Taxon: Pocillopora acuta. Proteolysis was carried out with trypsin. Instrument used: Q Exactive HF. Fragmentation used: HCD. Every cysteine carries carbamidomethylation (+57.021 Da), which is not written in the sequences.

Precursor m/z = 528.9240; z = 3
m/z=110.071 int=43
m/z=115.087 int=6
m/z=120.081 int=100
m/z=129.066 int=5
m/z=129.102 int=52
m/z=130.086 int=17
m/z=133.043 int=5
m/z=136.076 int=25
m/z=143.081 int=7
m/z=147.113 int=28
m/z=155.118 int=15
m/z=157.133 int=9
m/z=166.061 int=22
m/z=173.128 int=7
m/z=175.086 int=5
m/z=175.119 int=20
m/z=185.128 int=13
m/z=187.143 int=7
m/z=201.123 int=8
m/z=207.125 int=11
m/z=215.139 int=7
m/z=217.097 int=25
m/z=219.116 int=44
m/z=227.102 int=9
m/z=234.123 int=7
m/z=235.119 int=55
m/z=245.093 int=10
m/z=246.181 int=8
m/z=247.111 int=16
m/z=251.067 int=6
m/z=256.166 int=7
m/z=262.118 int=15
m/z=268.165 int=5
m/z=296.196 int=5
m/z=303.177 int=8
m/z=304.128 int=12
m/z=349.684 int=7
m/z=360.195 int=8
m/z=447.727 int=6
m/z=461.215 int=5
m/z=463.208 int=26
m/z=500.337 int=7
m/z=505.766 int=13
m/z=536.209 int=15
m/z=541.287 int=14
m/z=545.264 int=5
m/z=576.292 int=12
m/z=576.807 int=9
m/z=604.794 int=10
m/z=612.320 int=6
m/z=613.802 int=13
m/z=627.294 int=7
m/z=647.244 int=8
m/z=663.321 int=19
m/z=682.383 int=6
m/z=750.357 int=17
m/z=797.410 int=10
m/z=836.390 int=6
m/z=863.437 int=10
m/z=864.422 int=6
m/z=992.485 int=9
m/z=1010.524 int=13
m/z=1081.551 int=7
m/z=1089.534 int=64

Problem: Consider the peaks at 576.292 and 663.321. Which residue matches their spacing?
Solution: The gap equals 87.029 and corresponds to serine (S), which has a residue mass of 87.032.

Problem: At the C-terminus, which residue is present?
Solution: Arginine [R].

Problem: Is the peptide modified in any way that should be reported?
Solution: Modifications to report: none.

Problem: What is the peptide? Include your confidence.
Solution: FNPHPELSSLCQR (prob. 99%)

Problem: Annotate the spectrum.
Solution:
  110.071 imm. H
  120.081 imm. F
  133.043 imm. C(cam)
  175.119 y1
  234.123 a2
  245.093 b2-NH3
  262.118 b2
  303.177 y2
  461.215 PHPE internal
  463.208 y3
  545.264 y9++
  576.292 y4
  604.794 y10-H2O++
  613.802 y10++
  663.321 y5
  750.357 y6
  863.437 y7
  992.485 y8
  1089.534 y9

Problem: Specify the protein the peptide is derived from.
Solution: Uridylate-specific endoribonuclease (PMEA_00004045, A0AAU9WE99, Pocillopora meandrina), residues 2 to 14.

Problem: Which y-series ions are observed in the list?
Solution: y1, y2, y3, y4, y5, y6, y7, y8, y9 and y10.

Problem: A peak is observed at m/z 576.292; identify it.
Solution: The ion at m/z 576.292 is y4, corresponding to the last 4 residues (LCQR), charge 1+.

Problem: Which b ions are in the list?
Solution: b2.